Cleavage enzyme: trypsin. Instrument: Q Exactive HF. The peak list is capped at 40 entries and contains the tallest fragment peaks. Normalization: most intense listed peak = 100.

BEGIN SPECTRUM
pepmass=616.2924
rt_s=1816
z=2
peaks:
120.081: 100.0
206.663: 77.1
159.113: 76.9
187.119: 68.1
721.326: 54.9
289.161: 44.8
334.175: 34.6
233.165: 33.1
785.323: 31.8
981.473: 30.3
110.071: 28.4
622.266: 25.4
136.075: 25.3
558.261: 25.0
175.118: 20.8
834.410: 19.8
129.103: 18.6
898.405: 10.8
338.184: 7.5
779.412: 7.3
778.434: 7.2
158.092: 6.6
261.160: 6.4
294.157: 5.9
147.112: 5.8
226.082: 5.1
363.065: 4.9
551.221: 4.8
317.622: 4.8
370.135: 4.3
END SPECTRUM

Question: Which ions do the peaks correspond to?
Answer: [(175.12, "y1 +R"), (289.16, "y2 +N"), (551.22, "y4 +M(ox)D"), (785.32, "y6 +YA"), (898.41, "y7 +L"), (334.18, "b3 +SVF"), (158.09, "y1-17"), (558.26, "y5-64"), (721.33, "y6-64"), (834.41, "y7-64"), (981.47, "y8-64"), (159.11, "a2"), (233.17, "int FL-28"), (261.16, "int FL"), (120.08, "immonium F"), (136.08, "immonium Y")]

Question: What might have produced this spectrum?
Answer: SVFLYAM(ox)DNR
Assignment confidence: 0.99